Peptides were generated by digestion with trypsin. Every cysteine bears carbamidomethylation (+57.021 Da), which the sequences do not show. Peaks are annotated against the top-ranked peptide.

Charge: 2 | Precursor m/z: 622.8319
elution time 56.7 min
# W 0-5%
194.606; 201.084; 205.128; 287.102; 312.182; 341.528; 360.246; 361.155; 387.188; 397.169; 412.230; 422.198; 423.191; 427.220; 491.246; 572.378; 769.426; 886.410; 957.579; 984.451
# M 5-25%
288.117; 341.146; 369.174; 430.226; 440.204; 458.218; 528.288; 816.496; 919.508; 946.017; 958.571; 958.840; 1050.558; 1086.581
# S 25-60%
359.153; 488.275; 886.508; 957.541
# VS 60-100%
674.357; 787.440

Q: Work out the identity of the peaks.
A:
y4: 488.275
y5: 674.357
y6: 787.440
y7: 886.508
y8: 957.541
y9: 1086.581
b3: 288.117
b4: 359.153
b5: 458.218
y6-H2O: 769.426
b4-H2O: 341.146
b5-H2O: 440.204
a5: 430.226
internal-EA: 201.084

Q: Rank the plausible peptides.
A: ASEAVLWEALR
How sure: confident
Close rivals: none close

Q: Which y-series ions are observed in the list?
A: y4, y5, y6, y7, y8 and y9.

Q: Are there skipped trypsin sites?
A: Zero missed sites.